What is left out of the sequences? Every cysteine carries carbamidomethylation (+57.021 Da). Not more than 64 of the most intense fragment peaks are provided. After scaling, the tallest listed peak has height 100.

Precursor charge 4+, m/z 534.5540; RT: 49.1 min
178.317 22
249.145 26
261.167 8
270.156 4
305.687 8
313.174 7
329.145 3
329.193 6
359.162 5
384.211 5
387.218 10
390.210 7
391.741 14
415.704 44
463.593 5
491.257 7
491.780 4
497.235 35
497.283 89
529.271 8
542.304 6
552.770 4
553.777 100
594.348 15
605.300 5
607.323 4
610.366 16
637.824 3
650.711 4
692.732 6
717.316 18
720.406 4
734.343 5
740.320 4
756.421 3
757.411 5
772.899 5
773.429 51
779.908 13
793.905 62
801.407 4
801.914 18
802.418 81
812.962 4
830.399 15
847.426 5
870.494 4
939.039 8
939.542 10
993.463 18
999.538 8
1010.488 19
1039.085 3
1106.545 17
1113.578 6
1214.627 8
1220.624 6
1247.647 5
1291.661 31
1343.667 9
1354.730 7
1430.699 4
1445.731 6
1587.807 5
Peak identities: z13 at 1354.730 | z17^2 at 939.039 | c7^2 at 391.741 | c9^2 at 491.780 | c10^2 at 542.304 | c13^2 at 720.406 | z17^2 isotope at 939.542
First choice: GNARPIRAETDLKLPADVAK (confidence 0.90)
Calculated monoisotopic mass: 2134.1859 Da
Precursor error: +0.5 ppm
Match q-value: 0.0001
Measured neutral mass: 2134.187 Da
Order not fixed by the main ion series: G1-A3, R4-R7, A8-E9, D11-K13, L14-K20
Likely co-fragmented peptide: RSETNEIYIPAGPR (3+), giving y3 at 329.193 | y5 at 497.283 | y6 at 610.366 | b6 at 717.316 | y7 at 773.429 | b7 at 830.399 | b8 at 993.463 | b9 at 1106.545

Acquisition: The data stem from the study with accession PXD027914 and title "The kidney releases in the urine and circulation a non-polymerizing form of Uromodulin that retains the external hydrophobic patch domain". The sample: organism: Homo sapiens; method: Orbitrap Fusion Lumos, trypsin digest, EThcD. The enzyme used for digestion was trypsin. Dissociation method: EThcD.